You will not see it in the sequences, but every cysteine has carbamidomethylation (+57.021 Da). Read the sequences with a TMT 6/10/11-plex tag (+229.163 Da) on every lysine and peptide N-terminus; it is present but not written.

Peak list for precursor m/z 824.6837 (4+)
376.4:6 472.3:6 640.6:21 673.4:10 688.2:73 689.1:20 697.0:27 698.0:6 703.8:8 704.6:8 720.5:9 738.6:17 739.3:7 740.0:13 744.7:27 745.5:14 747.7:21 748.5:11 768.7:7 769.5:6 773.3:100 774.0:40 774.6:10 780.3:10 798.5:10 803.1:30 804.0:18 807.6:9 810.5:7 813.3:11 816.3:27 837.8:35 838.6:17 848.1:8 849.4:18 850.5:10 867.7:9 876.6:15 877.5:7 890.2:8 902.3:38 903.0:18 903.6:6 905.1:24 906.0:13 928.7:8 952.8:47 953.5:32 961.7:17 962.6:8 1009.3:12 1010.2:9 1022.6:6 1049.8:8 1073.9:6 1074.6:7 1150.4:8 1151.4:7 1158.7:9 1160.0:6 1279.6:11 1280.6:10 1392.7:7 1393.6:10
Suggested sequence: EITFEN[Deamidated]GEELTEEGLPFLILFHMK [90%]
PTMs: deamidation on N6; Elemental formula: C147[13C]8H237N29[15N]2O45S; Calculated mass: 3294.7140 Da; Explained intensity: 55%; Bonds covered: 12 of 23; Neutral mass: 3294.706 Da; Order not shown by the fragments: E1-I2, T3-F4, N6-E8, P16-M23
Assignments: 376.4 is y1, 472.3 is b2, 673.4 is y15³⁺, 688.2 is y9²⁺, 697.0 is b10²⁺, 720.5 is b4, 744.7 is y10²⁺, 773.3 is y4-H2O or y11²⁺, 803.1 is b12-H2O²⁺, 837.8 is y12²⁺, 849.4 is b5, 850.5 is b5 iso1, 867.7 is b13-H2O²⁺, 876.6 is b13²⁺, 902.3 is y13²⁺, 905.1 is b14²⁺, 952.8 is y14²⁺, 961.7 is b15²⁺, 1009.3 is y15²⁺, 1073.9 is y16²⁺, 1074.6 is b17-H2O²⁺, 1150.4 is b8, 1151.4 is b8 iso1, 1279.6 is b9, 1280.6 is b9 iso1, 1392.7 is b10

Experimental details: Sample source (organism): Homo sapiens. The enzyme used for digestion was trypsin. Mass spectrometer: Orbitrap Fusion Lumos. Fragmentation method: CID. The fragment scans are low resolution (about ±0.5 m/z).